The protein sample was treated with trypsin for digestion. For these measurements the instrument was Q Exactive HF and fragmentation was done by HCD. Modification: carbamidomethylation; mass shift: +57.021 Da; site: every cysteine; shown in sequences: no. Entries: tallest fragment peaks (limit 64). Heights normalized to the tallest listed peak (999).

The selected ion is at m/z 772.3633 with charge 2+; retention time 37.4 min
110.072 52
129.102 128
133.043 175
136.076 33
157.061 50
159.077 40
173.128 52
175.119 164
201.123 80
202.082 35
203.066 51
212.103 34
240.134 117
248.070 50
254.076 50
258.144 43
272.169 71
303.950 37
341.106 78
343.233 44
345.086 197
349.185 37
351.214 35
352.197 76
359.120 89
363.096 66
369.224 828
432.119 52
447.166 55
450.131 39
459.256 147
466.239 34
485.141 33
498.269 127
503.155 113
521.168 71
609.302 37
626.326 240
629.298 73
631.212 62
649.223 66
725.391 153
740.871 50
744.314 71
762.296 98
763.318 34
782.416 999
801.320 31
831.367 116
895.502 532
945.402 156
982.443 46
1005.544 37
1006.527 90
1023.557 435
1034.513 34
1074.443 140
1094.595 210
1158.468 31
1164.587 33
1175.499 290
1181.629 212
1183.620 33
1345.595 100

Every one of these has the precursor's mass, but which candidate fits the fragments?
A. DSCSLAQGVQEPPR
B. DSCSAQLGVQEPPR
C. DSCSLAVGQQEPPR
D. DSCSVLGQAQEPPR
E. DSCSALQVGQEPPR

B, namely DSCSAQLGVQEPPR.

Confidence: very strong, 99%
Peak labels:
133.043 C(cam) immonium
159.077 internal-SA
175.119 y1+
203.066 b2+
248.070 internal-SC
272.169 y2+
345.086 b3-H2O+
351.214 y3-H2O+
352.197 y3-NH3+
363.096 b3+
369.224 y3+
432.119 b4-H2O+
447.166 internal-CSAQ
450.131 b4+
498.269 y4+
503.155 b5-H2O+
521.168 b5+
609.302 y5-NH3+
626.326 y5+
631.212 b6-H2O+
649.223 b6+
725.391 y6+
782.416 y7+
801.320 b8-H2O+
895.502 y8+
1005.544 y9-H2O+
1006.527 y9-NH3+
1023.557 y9+
1094.595 y10+
1158.468 b11-NH3+
1175.499 b11+
1181.629 y11+